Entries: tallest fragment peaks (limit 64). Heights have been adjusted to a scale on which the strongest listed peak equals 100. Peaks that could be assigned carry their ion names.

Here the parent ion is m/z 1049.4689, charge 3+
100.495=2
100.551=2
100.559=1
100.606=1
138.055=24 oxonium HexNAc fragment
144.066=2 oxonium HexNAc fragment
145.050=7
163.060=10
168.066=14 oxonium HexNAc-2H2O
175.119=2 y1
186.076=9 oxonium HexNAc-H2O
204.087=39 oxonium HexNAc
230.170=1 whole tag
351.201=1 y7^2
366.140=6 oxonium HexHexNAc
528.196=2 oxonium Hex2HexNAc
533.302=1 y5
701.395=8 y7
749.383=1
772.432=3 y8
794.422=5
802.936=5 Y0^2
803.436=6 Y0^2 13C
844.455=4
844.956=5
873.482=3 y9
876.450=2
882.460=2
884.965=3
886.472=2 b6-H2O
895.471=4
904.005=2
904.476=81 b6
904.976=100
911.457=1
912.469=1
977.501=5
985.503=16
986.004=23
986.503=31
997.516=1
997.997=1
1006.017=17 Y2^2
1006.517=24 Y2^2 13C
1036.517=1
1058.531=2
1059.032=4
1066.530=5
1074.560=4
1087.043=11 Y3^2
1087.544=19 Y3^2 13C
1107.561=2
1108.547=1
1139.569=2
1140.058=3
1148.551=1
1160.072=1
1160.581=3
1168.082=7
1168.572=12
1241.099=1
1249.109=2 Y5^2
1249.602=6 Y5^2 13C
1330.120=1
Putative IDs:
- [+229.1629]-NTTWTAPAGTTVR plus an N-glycan near 1541 Da; its composition is open, taking the precursor as the M+1 isotope peak, probable

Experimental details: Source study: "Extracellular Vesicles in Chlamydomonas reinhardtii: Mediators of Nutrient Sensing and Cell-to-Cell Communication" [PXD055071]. Sample origin: Chlamydomonas reinhardtii. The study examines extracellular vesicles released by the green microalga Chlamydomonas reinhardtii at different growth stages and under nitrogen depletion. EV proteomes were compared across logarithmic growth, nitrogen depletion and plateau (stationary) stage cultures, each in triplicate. Sample details: material: extracellular vesicles from culture medium. Enzymatic digestion was performed using trypsin. Instrument: Orbitrap Fusion (fragmentation by HCD).